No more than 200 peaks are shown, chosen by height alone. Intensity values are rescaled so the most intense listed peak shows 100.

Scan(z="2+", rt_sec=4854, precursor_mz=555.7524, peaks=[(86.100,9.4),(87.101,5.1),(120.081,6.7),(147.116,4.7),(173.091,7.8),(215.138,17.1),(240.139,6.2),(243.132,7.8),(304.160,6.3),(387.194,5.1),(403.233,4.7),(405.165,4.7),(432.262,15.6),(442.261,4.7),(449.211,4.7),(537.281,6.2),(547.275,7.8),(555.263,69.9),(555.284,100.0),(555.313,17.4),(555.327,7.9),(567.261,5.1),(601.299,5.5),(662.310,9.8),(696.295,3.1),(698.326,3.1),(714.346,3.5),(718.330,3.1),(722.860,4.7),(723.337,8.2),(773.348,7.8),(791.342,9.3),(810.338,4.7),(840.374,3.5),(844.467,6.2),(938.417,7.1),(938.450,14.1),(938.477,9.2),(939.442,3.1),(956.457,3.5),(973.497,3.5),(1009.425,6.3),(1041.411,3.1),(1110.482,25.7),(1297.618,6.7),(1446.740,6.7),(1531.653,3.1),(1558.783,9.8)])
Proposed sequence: TAFEN(deam)DERK
Match confidence: 99%
Other contenders: none close
Mods: deamidation on N5; Chemical formula: C46H71N13O19; Calculated monoisotopic mass: 1109.4989 Da; Matched intensity: 16%; Bond coverage: 6 of 8; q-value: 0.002; Protein match: Probable short-chain type dehydrogenase/reductase VdlC (vdlC, Q9ZKW1); Location: 182-190; Organism: Helicobacter pylori
Ions assigned: 120.081 imm F, 147.116 y1, 173.091 b2, 432.262 y3, 449.211 b4, 547.275 y4, 662.310 y5, 773.348 y6-H2O, 791.342 y6, 938.417 y7

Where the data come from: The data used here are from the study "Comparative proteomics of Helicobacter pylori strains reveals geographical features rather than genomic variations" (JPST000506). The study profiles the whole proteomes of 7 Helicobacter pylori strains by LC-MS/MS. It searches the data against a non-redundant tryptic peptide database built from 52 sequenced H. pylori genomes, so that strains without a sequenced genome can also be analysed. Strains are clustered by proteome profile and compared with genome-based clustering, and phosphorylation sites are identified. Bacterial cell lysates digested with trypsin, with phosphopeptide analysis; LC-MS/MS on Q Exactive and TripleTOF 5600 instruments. Recorded for this sample: organism: Helicobacter pylori. Cleavage enzyme: trypsin.